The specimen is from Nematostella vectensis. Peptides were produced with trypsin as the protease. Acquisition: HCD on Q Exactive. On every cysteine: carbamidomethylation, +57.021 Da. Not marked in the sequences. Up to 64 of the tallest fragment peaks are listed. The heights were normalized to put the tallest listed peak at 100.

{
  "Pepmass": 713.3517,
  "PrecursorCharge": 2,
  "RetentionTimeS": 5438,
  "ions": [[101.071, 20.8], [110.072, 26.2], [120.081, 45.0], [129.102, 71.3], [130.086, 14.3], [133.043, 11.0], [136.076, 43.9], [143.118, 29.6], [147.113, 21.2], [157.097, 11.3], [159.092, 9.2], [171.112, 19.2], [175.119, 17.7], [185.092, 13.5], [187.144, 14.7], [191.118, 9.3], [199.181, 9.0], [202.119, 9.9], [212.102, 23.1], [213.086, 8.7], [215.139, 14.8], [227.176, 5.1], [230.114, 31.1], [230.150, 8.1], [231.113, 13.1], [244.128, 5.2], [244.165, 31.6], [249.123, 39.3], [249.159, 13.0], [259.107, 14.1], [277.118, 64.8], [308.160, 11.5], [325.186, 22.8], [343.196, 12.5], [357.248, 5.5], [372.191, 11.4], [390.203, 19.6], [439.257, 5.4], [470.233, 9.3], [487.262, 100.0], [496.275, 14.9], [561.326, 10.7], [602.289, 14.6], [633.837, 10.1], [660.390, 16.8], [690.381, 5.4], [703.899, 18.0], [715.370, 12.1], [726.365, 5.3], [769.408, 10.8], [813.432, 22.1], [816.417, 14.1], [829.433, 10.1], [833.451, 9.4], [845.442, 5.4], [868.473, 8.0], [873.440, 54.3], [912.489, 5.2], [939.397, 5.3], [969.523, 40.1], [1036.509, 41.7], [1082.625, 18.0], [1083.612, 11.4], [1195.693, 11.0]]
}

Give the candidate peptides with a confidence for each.
  EFLYGTLDPNTR, 99%

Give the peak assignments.
120.081 -> imm. F; 136.076 -> imm. Y; 175.119 -> y1; 185.092 -> int(DP-CO); 187.144 -> int(TL-CO); 212.102 -> int(PN); 213.086 -> int(DP); 215.139 -> int(TL); 249.123 -> a2; 259.107 -> b2-H2O; 277.118 -> b2; 372.191 -> b3-H2O; 390.203 -> b3; 470.233 -> y4-NH3; 487.262 -> y4; 602.289 -> y5; 715.370 -> y6; 816.417 -> y7; 873.440 -> y8; 1036.509 -> b9
Likely co-fragmented peptide: QTLLGVTPEELPK (2+), giving 147.113 -> y1; 230.114 -> b2; 244.165 -> y2; 343.196 -> b3; 357.248 -> y3; 813.432 -> y7; 969.523 -> y9; 1195.693 -> y11